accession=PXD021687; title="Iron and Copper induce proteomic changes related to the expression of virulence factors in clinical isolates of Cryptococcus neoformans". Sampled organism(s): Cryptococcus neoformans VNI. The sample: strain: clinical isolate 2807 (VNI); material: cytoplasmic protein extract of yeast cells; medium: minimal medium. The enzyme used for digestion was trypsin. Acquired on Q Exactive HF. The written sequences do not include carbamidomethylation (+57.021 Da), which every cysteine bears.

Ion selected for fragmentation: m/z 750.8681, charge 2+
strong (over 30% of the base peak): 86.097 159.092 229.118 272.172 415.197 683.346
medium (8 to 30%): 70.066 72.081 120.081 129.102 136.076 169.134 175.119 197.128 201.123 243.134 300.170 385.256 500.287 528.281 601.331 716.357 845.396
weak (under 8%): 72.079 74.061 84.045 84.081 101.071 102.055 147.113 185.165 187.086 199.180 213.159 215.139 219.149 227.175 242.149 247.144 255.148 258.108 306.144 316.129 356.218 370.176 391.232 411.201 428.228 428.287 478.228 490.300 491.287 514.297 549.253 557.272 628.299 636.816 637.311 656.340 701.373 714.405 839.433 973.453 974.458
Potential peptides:
1. VEWIQEDSEIPR | 0.99
Monoisotopic mass: 1499.7256 Da; Precursor mass error: -2.6 ppm; Matched intensity: 77%; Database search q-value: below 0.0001; Measured neutral mass: 1499.722 Da; Stretches of unproven order: V1-E2
Explained peaks: y1 175.119 | y2 272.172 | y3 385.256 | y4 514.297 | y5 601.331 | y6 716.357 | y7 845.396 | y8 973.453 | y10 2+ 636.816 | b2 229.118 | b3 415.197 | b4 528.281 | b5 656.340 | y2-NH3 255.148 | y8-H2O 2+ 478.228 | y10-NH3 2+ 628.299 | a2 201.123 | a4 500.287 | internal-EI-CO 215.139 | internal-IQ 242.149 | internal-EI 243.134 | internal-QE 258.108 | internal-WI 300.170 | internal-EW 316.129 | internal-WIQ 428.228 | internal-EWIQ 557.272 | imm(P) 70.066 | imm(V) 72.081 | imm(E-H2O) 84.045 | imm(L/I) 86.097 | imm(Q) 101.071 | imm(E) 102.055 | imm(W) 159.092 | y8 isotope 974.458